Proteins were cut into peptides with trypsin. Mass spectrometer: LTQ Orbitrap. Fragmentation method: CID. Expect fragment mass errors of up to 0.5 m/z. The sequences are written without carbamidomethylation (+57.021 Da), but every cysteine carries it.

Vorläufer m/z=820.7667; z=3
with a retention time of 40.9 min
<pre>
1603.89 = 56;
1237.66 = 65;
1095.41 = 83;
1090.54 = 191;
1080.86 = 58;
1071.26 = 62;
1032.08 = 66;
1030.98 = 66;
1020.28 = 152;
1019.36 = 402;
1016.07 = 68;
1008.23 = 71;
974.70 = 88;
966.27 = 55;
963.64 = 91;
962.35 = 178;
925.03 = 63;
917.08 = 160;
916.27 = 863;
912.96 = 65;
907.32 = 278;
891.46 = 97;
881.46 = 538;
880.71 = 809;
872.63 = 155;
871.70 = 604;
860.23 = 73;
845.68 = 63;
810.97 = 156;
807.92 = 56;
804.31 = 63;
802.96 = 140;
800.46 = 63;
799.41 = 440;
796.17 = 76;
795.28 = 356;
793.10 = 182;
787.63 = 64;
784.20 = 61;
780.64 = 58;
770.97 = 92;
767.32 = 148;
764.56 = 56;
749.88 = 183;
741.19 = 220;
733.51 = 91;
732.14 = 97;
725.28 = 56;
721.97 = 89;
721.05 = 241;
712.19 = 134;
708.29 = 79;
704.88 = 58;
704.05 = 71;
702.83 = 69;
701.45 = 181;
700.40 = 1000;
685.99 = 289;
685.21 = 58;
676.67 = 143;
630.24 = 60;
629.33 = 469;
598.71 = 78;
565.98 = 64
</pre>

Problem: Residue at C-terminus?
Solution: R (arginine).

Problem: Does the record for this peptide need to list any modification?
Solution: Modifications to report: none.

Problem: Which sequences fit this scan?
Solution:
- EAVETKLPNLQFAGYVAPDELR (0.99)

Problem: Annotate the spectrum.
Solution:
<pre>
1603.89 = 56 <unknown>;
1237.66 = 65 <y(11)>;
1095.41 = 83 <unknown>;
1090.54 = 191 <y(10)>;
1080.86 = 58 <unknown>;
1071.26 = 62 <unknown>;
1032.08 = 66 <unknown>;
1030.98 = 66 <unknown>;
1020.28 = 152 <y(9) isotope>;
1019.36 = 402 <y(9)>;
1016.07 = 68 <unknown>;
1008.23 = 71 <unknown>;
974.70 = 88 <unknown>;
966.27 = 55 <y(17) 2+>;
963.64 = 91 <unknown>;
962.35 = 178 <y(8)>;
925.03 = 63 <unknown>;
917.08 = 160 <unknown>;
916.27 = 863 <b(17) 2+>;
912.96 = 65 <unknown>;
907.32 = 278 <unknown>;
891.46 = 97 <unknown>;
881.46 = 538 <unknown>;
880.71 = 809 <b(16) 2+>;
872.63 = 155 <unknown>;
871.70 = 604 <unknown>;
860.23 = 73 <unknown>;
845.68 = 63 <y(15) 2+>;
810.97 = 156 <unknown>;
807.92 = 56 <unknown>;
804.31 = 63 <unknown>;
802.96 = 140 <unknown>;
800.46 = 63 <y(7) isotope>;
799.41 = 440 <y(7)>;
796.17 = 76 <unknown>;
795.28 = 356 <unknown>;
793.10 = 182 <unknown>;
787.63 = 64 <unknown>;
784.20 = 61 <unknown>;
780.64 = 58 <unknown>;
770.97 = 92 <unknown>;
767.32 = 148 <unknown>;
764.56 = 56 <unknown>;
749.88 = 183 <b(14) 2+>;
741.19 = 220 <unknown>;
733.51 = 91 <unknown>;
732.14 = 97 <unknown>;
725.28 = 56 <unknown>;
721.97 = 89 <unknown>;
721.05 = 241 <unknown>;
712.19 = 134 <unknown>;
708.29 = 79 <unknown>;
704.88 = 58 <unknown>;
704.05 = 71 <unknown>;
702.83 = 69 <unknown>;
701.45 = 181 <y(6) isotope>;
700.40 = 1000 <y(6)>;
685.99 = 289 <b(12) 2+>;
685.21 = 58 <unknown>;
676.67 = 143 <unknown>;
630.24 = 60 <y(5) isotope>;
629.33 = 469 <y(5)>;
598.71 = 78 <unknown>;
565.98 = 64 <unknown>
</pre>

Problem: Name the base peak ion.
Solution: m/z 700.40 is due to y(6), that is, the last 6 residues (APDELR), charge 1+.